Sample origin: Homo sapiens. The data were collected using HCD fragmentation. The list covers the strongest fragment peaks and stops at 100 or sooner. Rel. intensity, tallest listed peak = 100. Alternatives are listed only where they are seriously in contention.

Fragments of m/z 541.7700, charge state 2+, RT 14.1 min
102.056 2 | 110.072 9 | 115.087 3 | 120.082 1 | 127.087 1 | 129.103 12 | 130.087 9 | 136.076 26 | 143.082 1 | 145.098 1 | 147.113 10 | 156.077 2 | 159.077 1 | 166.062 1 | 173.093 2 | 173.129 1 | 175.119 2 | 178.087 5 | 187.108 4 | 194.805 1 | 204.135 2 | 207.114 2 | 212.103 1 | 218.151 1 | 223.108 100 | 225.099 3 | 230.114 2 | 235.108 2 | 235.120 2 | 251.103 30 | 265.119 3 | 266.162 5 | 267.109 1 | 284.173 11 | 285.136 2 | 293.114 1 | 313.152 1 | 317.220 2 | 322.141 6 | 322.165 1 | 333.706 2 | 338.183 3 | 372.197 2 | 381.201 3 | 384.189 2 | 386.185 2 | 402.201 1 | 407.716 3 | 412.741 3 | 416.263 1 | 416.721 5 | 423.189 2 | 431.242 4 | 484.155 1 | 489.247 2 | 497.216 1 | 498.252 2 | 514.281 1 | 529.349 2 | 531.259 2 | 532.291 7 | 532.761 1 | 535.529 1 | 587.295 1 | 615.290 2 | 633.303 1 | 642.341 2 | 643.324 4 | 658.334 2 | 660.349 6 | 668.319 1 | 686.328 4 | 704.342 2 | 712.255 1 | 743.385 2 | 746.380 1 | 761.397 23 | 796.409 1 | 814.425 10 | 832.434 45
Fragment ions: 147.113 is y1 +K, 284.173 is y2 +H, 431.242 is y3 +F, 532.291 is y4 +T, 660.349 is y5 +Q, 761.397 is y6 +T, 381.201 is y6++, 832.434 is y7 +A, 416.721 is y7++, 498.252 is y8++ +Y, 251.103 is b2 +SY, 322.141 is b3 +A, 423.189 is b4 +T, 129.103 is y1-H2O, 130.087 is y1-NH3, 266.162 is y2-H2O, 514.281 is y4-H2O, 642.341 is y5-H2O, 643.324 is y5-NH3, 322.165 is y5-NH3++, 743.385 is y6-H2O, 372.197 is y6-H2O++, 814.425 is y7-H2O, 407.716 is y7-H2O++, 489.247 is y8-H2O++, 223.108 is a2, 532.761 is p-H2O++, 145.098 is internal-AT-CO, 173.093 is internal-AT, 207.114 is internal-YA-CO, 212.103 is internal-TQ-H2O, 230.114 is internal-TQ, 235.108 is internal-YA, 285.136 is internal-FH, 386.185 is internal-TFH, 402.201 is internal-ATQT, 110.072 is imm. H, 120.082 is imm. F, 136.076 is imm. Y
Possible peptides:
* SYATQTFHK - confident, 99%
Modifications: none
Elemental formula: C49H71N13O15
Calculated mass: 1081.5193 Da
Mass error: +5.7 ppm
Explained intensity: 82%
Protein: Plasma kallikrein (KLKB1, P03952)
Taxon: Homo sapiens
Neutral mass: 1081.525 Da